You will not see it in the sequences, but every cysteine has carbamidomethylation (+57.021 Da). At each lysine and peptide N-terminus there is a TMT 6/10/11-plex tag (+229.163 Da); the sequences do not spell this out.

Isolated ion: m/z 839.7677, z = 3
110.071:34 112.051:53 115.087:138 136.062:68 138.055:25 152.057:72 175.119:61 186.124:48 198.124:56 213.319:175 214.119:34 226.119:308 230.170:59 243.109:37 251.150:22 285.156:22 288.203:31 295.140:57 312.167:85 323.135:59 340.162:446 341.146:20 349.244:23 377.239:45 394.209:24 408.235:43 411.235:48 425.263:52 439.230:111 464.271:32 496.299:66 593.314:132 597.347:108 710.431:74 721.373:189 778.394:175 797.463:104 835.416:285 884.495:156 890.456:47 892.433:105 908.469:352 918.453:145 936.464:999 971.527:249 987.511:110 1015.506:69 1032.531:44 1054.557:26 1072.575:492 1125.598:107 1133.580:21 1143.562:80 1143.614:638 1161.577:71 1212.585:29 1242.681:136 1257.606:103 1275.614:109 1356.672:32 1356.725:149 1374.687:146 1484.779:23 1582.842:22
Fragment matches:
- y(1) +R, 175.119
- y(2) +L, 288.203
- y(3) +H, 425.263
- y(4) +A, 496.299
- y(5) +T, 597.347
- y(6) +L, 710.431
- y(7) +S, 797.463
- y(8) +S, 884.495
- y(9) +S, 971.527
- y(10) +T, 1072.575
- y(11) +A, 1143.614
- y(12) +V, 1242.681
- y(13) +N, 1356.725
- y(14) +Q, 1484.779
- b(1) +F, 377.239
- b(2) +S, 464.271
- b(3) +E, 593.314
- b(4) +Q, 721.373
- b(5) +G, 778.394
- b(6) +G, 835.416
- b(7) +T, 936.464
- b(9) +PQ, 1161.577
- b(10) +N, 1275.614
- b(11) +V, 1374.687
- y(3)-17, 408.235
- y(10)-18, 1054.557
- y(11)-18, 1125.598
- y(18)-17^2, 890.456
- b(7)-18, 918.453
- b(8)-18, 1015.506
- b(9)-18, 1143.562
- b(10)-18, 1257.606
- b(11)-18, 1356.672
- a(1), 349.244
- a(7), 908.469
- a(9), 1133.580
- internal-NV-28, 186.124
- internal-PQ-28, 198.124
- internal-NV, 214.119
- internal-PQ, 226.119
- internal-QN, 243.109
- internal-HL, 251.150
- internal-NVA, 285.156
- internal-PQN, 340.162
- internal-PQNV, 439.230
- H immonium, 110.071
- cleaved tag, 230.170
Sequence: FSEQGGTPQNVATSSSLTAHLR (prob. 99%)
Molecular formula: C104[13C]4H174N31[15N]O37
Precursor mass error: -0.4 ppm
Bond coverage: 21 of 21
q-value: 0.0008
Source protein: Anaphase-promoting complex subunit 1 (ANAPC1, Q9H1A4)

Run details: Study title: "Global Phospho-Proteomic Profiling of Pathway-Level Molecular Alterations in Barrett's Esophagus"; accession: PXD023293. The sample originates from Homo sapiens. Experimental condition: material: esophageal biopsy; multiplexed: Barrett's esophagus, paired adjacent normal and non-Barrett's control biopsies. The enzyme used for digestion was trypsin. Source instrument: Q Exactive HF-X. Fragment peaks have been charge-reduced to 1+ wherever their charge could be determined.